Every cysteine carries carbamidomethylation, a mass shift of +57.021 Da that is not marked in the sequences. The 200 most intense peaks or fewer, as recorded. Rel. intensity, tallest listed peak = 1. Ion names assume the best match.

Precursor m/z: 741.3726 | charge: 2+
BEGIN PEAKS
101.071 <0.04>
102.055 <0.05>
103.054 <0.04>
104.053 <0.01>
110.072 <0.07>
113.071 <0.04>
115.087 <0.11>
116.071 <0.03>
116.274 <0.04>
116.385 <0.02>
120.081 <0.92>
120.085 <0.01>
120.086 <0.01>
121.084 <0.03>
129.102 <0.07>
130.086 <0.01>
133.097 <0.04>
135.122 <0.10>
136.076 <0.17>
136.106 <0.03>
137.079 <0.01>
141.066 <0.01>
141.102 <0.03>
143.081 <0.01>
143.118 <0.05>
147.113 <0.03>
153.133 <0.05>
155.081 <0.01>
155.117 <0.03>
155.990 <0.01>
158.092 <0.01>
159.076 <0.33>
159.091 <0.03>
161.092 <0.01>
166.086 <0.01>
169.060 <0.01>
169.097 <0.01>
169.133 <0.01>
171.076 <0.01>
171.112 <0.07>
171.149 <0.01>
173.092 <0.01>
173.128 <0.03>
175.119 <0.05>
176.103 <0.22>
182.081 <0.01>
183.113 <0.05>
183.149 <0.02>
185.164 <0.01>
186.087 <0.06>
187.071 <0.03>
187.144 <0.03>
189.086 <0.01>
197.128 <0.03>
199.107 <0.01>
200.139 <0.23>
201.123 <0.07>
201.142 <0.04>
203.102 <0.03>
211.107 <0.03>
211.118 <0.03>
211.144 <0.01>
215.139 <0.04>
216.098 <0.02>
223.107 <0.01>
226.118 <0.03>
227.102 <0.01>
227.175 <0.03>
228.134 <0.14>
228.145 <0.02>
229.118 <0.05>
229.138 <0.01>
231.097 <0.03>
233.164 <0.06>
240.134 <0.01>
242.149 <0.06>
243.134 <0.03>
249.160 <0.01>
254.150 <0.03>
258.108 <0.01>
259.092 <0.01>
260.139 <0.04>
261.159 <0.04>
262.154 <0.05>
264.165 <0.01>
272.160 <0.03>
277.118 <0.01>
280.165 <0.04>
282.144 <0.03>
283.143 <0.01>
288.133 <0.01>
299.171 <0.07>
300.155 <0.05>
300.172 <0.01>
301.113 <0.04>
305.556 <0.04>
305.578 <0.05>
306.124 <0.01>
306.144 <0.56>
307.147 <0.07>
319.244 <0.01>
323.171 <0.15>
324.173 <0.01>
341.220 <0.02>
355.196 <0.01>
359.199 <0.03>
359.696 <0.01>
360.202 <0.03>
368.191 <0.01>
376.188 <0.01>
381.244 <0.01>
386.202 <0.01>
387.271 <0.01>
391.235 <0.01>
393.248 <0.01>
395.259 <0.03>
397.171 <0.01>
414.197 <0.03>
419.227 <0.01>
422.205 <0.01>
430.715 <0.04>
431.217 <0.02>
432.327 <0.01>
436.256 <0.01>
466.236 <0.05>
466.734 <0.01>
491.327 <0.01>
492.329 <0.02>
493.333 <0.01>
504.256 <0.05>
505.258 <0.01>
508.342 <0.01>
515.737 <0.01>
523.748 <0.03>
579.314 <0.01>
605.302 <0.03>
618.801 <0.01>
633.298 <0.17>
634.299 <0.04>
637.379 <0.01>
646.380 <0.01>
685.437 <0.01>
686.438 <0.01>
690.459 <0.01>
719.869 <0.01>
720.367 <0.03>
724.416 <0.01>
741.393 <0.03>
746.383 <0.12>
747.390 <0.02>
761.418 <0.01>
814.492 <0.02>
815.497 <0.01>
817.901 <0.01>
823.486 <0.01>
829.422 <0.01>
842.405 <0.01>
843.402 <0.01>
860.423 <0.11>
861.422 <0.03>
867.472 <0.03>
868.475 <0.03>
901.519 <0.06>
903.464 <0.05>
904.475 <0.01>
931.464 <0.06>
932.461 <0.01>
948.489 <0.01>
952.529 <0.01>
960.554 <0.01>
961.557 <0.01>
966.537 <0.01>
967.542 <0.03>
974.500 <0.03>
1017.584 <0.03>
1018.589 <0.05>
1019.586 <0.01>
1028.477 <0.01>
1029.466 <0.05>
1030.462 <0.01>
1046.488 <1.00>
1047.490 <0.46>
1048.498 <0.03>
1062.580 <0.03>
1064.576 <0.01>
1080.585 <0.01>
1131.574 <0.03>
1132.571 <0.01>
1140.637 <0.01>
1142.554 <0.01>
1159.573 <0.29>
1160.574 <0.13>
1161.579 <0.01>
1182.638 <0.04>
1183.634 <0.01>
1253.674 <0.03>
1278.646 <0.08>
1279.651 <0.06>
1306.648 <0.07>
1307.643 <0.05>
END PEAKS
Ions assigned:
176.103  y1
323.171  y2
436.256  y3
228.145  b2
504.256  b4
633.298  b5
746.383  b6
860.423  b7
430.715  b7++
931.464  b8
466.236  b8++
1046.488  b9
523.748  b9++
1159.573  b10
1306.648  b11
158.092  y1-H2O
159.076  y1-NH3
306.144  y2-NH3
419.227  y3-NH3
618.801  y10-H2O++
211.118  b2-NH3
422.205  b7-NH3++
1028.477  b9-H2O
1029.466  b9-NH3
1142.554  b10-NH3
605.302  a5
903.464  a8
1131.574  a10
1278.646  a11
186.087  NA internal
187.071  AD internal
200.139  LN-CO internal
201.123  DL-CO internal
215.139  EL-CO internal
228.134  LN internal
229.118  DL internal
231.097  EE-CO internal
233.164  LF-CO internal
243.134  EL internal
259.092  EE internal
261.159  LF internal
277.118  FE internal
299.171  LNA internal
300.155  ADL internal
301.113  NAD internal
376.188  DLF internal
414.197  LNAD internal
102.055  imm. E
120.081  imm. F
121.084  imm. F isotope
201.142  LN-CO internal isotope
229.138  LN internal isotope
300.172  LNA internal isotope
307.147  y2-NH3 isotope
324.173  y2 isotope
431.217  b7++ isotope
466.734  b8++ isotope
505.258  b4 isotope
634.299  b5 isotope
747.390  b6 isotope
861.422  b7 isotope
904.475  a8 isotope
932.461  b8 isotope
1030.462  b9-NH3 isotope
1047.490  b9 isotope
1048.498  b9 2nd isotope
1132.571  a10 isotope
1160.574  b10 isotope
1161.579  b10 2nd isotope
1279.651  a11 isotope
1307.643  b11 isotope
Peptide candidates:
1) ARFEELNADLFR[Deamidated] | very likely, 90%
Mods: citrullination on R12
Elemental formula: C66H100N18O21
Share of listed intensity explained: 68%
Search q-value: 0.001
Residues the ladder does not order: A1-R2, F3-E4

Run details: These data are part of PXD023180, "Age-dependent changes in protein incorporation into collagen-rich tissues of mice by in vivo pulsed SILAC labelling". The sample originates from Mus musculus. Recorded for this sample: treatment: pulsed SILAC heavy lysine diet. Digestion: trypsin. The fragments were produced by HCD.